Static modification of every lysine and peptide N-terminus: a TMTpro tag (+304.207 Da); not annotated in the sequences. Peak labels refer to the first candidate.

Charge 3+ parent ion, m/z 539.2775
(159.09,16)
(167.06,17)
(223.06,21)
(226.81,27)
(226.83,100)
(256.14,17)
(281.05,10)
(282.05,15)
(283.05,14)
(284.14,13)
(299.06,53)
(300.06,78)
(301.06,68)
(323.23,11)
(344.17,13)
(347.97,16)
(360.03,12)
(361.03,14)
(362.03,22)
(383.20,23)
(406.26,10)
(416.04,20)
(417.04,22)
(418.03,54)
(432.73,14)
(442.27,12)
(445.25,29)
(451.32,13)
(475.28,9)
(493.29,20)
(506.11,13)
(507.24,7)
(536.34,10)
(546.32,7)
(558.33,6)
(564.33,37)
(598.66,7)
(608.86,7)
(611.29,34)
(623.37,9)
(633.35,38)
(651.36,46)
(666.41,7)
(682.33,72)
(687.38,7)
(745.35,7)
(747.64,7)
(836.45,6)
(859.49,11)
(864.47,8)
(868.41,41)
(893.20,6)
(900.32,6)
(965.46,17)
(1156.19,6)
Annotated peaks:
611.29	y(4)
682.33	y(5) +A
868.41	y(6) +W
965.46	y(7) +P
406.26	b(1) +T
493.29	b(2) +S
564.33	b(3) +A
651.36	b(4) +S
344.17	y(2)-NH3
475.28	b(2)-H2O
546.32	b(3)-H2O
633.35	b(4)-H2O
536.34	a(3)
623.37	a(4)
159.09	immonium W
Likeliest peptide: TSASPWASYWR, firm
Calculated monoisotopic mass: 1614.8115 Da
Precursor mass error: -0.5 ppm
Intensity explained: 32%
Cleavages seen: 7 of 10
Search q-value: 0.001
Observed mass: 1614.811 Da

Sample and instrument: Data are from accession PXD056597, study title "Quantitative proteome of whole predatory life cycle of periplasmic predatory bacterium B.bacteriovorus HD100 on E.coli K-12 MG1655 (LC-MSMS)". Biological source: Bdellovibrio bacteriovorus HD100. Sample details: strain: HD100 and K-12 MG1655; material: cell pellet; genotype: wild type; medium: Ca/HEPES buffer. The protease here was trypsin. Acquisition instrument: Orbitrap Fusion Lumos.